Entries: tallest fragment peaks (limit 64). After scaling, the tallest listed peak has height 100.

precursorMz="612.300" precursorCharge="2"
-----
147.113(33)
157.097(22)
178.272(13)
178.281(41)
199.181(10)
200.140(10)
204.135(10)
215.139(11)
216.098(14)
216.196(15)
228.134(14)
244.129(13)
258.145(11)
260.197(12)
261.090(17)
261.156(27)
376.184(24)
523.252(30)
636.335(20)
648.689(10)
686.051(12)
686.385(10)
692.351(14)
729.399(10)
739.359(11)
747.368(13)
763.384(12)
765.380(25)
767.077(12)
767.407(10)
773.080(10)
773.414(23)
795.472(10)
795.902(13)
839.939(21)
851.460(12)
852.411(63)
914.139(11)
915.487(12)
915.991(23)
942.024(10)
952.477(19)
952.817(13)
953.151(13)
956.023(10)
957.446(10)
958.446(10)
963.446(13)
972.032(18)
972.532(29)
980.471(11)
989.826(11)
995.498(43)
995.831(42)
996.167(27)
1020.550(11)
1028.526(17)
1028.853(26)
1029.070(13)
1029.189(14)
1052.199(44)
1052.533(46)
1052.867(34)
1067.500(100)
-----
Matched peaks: 147.113: y1 | 157.097: b1 | 244.129: b2 | 261.156: y2 | 376.184: y3 | 523.252: y4 | 636.335: y5 | 747.368: y6-H2O | 765.380: y6 | 852.411: y7 | 963.446: b8 | 980.471: y8 | 1067.500: y9
Sequence: [Carbamyl]-ISQSELFDNK 0.90
Modifications: carbamylation on the N-terminus
Explained intensity: 31%
Cleavages seen: 9 of 9
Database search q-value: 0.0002
Protein's organism: Homo sapiens
Observed mass: 1222.585 Da
Order taken from the database: none

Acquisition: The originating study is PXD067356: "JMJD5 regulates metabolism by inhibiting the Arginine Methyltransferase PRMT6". Species in the dataset: Homo sapiens and Mus musculus. Recorded for this sample: genotype: JMJD5 wild type. Digest: trypsin. Mass spectrometer Orbitrap Fusion Lumos, fragmentation HCD.